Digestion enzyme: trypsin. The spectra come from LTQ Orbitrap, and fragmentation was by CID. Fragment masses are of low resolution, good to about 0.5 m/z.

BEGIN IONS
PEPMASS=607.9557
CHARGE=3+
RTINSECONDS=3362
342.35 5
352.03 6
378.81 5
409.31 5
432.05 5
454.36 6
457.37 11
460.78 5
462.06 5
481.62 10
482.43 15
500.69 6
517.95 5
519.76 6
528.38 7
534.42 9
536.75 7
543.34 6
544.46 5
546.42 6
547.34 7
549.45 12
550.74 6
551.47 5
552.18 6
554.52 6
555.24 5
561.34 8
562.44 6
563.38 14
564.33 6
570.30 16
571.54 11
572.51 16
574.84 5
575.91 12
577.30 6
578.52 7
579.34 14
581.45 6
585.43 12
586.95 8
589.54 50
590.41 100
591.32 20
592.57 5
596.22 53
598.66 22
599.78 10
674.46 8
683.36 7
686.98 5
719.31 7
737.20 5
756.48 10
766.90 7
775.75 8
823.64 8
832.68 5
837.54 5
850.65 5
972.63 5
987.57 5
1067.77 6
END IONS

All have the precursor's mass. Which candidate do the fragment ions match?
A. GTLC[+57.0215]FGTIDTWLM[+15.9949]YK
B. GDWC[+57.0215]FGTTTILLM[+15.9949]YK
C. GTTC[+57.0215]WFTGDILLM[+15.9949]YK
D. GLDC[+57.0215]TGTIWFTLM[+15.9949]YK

Final answer: A, GTLC[+57.0215]FGTIDTWLM[+15.9949]YK. Matching the b and y ions to the spectrum gives 12 for A, 6 for B, 5 for C and 4 for D.

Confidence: almost certain
Identified fragments: y4 = 570.30, b5 = 579.34, y3 = 457.37, y5 = 756.48, b12-H2O++ = 674.46, y13-H2O++ = 823.64, b5-H2O = 561.34, y8++ = 543.34, y7 = 972.63